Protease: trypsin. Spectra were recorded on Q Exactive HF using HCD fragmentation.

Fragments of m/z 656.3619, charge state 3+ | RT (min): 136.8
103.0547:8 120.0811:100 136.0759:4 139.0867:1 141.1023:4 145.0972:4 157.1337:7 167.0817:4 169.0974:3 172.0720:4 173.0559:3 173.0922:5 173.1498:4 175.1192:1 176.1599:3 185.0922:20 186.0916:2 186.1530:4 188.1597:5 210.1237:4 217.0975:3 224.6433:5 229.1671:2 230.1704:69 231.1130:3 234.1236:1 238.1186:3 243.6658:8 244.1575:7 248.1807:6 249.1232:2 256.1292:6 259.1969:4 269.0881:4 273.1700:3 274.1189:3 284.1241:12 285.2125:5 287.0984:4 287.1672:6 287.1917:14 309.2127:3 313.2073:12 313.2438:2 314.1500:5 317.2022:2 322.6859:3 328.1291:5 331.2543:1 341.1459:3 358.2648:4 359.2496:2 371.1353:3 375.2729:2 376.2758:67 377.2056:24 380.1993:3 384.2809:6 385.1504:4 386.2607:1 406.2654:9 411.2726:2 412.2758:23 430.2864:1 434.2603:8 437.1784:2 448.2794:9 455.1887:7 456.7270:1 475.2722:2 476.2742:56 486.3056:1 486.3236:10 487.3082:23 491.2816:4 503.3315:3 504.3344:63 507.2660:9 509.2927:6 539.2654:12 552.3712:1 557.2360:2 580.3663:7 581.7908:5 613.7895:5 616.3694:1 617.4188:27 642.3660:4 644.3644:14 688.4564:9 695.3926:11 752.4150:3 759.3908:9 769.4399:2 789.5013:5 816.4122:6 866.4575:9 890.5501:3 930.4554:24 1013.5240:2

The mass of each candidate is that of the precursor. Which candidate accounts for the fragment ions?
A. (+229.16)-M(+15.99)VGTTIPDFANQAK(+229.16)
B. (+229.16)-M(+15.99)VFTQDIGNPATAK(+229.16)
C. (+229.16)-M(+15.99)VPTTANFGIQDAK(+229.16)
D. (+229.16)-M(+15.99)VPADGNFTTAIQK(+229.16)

(+229.16)-M(+15.99)VPADGNFTTAIQK(+229.16), candidate D.

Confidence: high, 99%
Fragment annotation:
376.28: y1
504.33: y2
617.42: y3
309.21: y3++
688.46: y4
789.50: y5
890.55: y6
377.21: b1
476.27: b2
644.36: b4
759.39: b5
816.41: b6
930.46: b7
358.26: y1-H2O
359.25: y1-NH3
486.32: y2-H2O
487.31: y2-NH3
244.16: y2-NH3++
412.28: b2-CH4SO
580.37: b4-CH4SO
695.39: b5-CH4SO
752.42: b6-CH4SO
866.46: b7-CH4SO
1013.52: b8-CH4SO
448.28: a2
616.37: a4
141.10: internal PA-CO
145.10: internal TA-CO
169.10: internal PA
172.07: internal GN
173.06: internal DG
173.09: internal TA
231.11: internal FT-H2O
249.12: internal FT
284.12: internal PAD
287.10: internal DGN
341.15: internal PADG
455.19: internal PADGN
120.08: immonium F
230.17: cleaved tag